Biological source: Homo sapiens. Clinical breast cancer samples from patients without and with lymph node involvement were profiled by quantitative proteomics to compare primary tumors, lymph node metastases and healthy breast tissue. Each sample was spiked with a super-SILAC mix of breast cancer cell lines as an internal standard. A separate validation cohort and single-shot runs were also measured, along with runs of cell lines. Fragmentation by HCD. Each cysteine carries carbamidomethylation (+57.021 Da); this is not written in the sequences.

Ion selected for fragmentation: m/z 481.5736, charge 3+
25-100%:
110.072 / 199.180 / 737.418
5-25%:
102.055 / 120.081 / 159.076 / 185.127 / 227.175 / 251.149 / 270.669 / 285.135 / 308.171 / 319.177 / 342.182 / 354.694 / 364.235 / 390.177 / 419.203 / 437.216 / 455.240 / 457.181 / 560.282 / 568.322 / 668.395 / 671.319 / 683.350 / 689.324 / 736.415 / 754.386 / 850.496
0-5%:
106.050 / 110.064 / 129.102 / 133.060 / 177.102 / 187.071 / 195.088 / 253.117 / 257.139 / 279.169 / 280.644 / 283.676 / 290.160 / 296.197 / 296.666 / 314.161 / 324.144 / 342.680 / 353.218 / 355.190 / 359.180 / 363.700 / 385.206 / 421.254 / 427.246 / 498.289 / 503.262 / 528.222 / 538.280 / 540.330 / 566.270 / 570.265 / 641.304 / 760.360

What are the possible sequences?
  LLHGFN[+0.9840]AEGIHFS, 99%

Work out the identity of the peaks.
y1 +S at 106.050; y2 +F at 253.117; y3 +H at 390.177; y4 +I at 503.262; y5 +G at 560.282; y5++ at 280.644; y6 +E at 689.324; y7 +A at 760.360; b2 +LL at 227.175; b3 +H at 364.235; b4 +G at 421.254; b5 +F at 568.322; b6 +N[+0.9840] at 683.350; b6++ at 342.182; b7 +A at 754.386; y6-H2O at 671.319; a2 at 199.180; a5 at 540.330; int. N[+0.9840]A-CO at 159.076; int. N[+0.9840]A at 187.071; int. HG at 195.088; int. LH at 251.149; int. HF-CO at 257.139; int. HF at 285.135; int. LHG at 308.171; int. EGIH at 437.216; int. LHGF at 455.240; int. HGFN[+0.9840] at 457.181; imm. E at 102.055; imm. H at 110.072; imm. F at 120.081

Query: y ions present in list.
y1, y2, y3, y4, y5, y6 and y7.

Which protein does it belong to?
Dimethyladenosine transferase (DIMT1, Q9UNQ2), residues 301 to 313.